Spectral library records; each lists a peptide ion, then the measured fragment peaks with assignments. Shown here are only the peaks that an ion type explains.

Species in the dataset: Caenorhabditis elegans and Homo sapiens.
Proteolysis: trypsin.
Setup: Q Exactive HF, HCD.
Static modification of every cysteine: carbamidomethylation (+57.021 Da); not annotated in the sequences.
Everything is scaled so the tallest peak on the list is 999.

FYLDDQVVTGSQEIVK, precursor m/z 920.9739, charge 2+
1530.796:74 = y14
1417.716:146 = y13
1302.692:67 = y12
1187.660:64 = y11
1170.631:62 = y11-NH3
1059.611:190 = y10
960.537:504 = y9
881.400:46 = b7
861.469:470 = y8
760.421:256 = y7
703.400:83 = y6
654.273:52 = b5
539.251:78 = b4
507.205:53 = internal YLDD
488.312:93 = y4
472.201:90 = internal LDDQ
424.225:60 = b3
402.163:85 = internal GSQE
392.182:79 = internal YLD
374.168:37 = internal TGSQ
371.192:39 = internal QEI
359.267:90 = y3
359.120:152 = internal DDQ
345.142:49 = internal SQE
344.144:96 = internal LDD
343.161:118 = internal DQV
311.139:631 = b2
283.144:999 = a2
277.156:64 = internal YL
258.108:55 = internal QE
249.159:91 = internal YL-CO
246.181:132 = y2
244.093:128 = internal DQ
229.118:88 = internal LD
228.134:47 = internal QV
216.098:42 = internal SQ
147.113:135 = y1
136.076:484 = Y immonium
130.087:81 = y1-NH3
129.103:74 = y1-H2O
Certainty: 99%

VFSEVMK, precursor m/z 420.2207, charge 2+
740.365:104 = y6
593.298:172 = y5
377.223:88 = y3
364.150:82 = internal FSE
346.138:71 = internal FSE-H2O
316.150:151 = internal SEV
278.154:195 = y2
247.142:40 = b2
219.149:329 = a2
147.113:313 = y1
130.087:159 = y1-NH3
129.102:296 = y1-H2O
120.081:796 = F immonium
104.053:65 = M immonium
102.055:127 = E immonium
84.081:189 = K-NH3 immonium
84.045:151 = E-H2O immonium
72.081:999 = V immonium
Certainty: 99%

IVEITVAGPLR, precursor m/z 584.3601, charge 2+
1054.632:51 = y10
955.560:360 = y9
826.517:155 = y8
713.432:318 = y7
612.384:117 = y6
513.315:207 = y5
442.278:155 = y4
342.203:178 = b3
271.176:54 = y2-NH3
243.134:51 = internal EI
229.117:92 = internal VE
228.134:52 = internal VAG
215.140:151 = internal IT
213.160:360 = b2
211.145:59 = internal PL
201.123:115 = internal TV
197.129:89 = internal IT-H2O
187.144:91 = internal IT-CO
185.165:531 = a2
175.119:237 = y1
173.128:55 = internal TV-CO
155.082:53 = internal GP
129.066:41 = internal AG
102.055:148 = E immonium
101.071:63 = internal AG-CO
86.097:999 = L/I immonium
84.045:91 = E-H2O immonium
Certainty: 99%